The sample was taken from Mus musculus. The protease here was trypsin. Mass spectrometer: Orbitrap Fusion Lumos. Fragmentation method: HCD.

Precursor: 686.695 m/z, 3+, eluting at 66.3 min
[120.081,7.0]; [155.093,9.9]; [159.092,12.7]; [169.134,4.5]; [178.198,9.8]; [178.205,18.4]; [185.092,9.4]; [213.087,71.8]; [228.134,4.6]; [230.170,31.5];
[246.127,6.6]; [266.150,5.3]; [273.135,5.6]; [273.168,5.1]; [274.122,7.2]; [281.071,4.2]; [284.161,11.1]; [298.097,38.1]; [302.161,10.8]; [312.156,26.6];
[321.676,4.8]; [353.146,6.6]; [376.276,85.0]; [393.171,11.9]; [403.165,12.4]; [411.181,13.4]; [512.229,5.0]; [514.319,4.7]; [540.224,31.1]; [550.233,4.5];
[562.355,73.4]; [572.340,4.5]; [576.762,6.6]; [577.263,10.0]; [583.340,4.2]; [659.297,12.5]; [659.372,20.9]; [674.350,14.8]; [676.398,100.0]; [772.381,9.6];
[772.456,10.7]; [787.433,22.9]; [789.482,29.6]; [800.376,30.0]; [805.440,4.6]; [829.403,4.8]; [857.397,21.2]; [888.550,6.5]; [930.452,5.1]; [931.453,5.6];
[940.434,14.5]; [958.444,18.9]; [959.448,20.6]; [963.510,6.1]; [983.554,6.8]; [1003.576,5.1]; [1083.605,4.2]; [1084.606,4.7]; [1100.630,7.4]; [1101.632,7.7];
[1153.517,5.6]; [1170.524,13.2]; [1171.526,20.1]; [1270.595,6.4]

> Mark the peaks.
376.276 = y1 +K(tmt); 562.355 = y2 +W; 676.398 = y3 +N; 789.482 = y4 +I; 888.550 = y5 +V; 1003.576 = y6 +D; 1100.630 = y7 +P; 298.097 = b2 +HC(cam); 411.181 = b3 +L; 540.224 = b4 +E; 800.376 = b6 +FL; 857.397 = b7 +G; 958.444 = b8 +T; 1170.524 = b10 +PD; 273.168 = y2-NH3++; 659.372 = y3-NH3; 772.456 = y4-NH3; 1083.605 = y7-NH3; 393.171 = b3-H2O; 940.434 = b8-H2O; 576.762 = b10-H2O++; 512.229 = a4; 772.381 = a6; 829.403 = a7; 930.452 = a8; 185.092 = internal-PD-CO; 213.087 = internal-PD; 228.134 = internal-IN; 246.127 = internal-C(cam)L-CO; 274.122 = internal-C(cam)L; 312.156 = internal-PDV; 403.165 = internal-C(cam)LE; 550.233 = internal-C(cam)LEF; 120.081 = Imm-F; 159.092 = Imm-W; 230.170 = whole tag; 931.453 = a8 M+1; 959.448 = b8 M+1; 1084.606 = y7-NH3 M+1; 1101.632 = y7 M+1

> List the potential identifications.
#1 HC(cam)LEFLGTPDVINWK(tmt), probability 0.99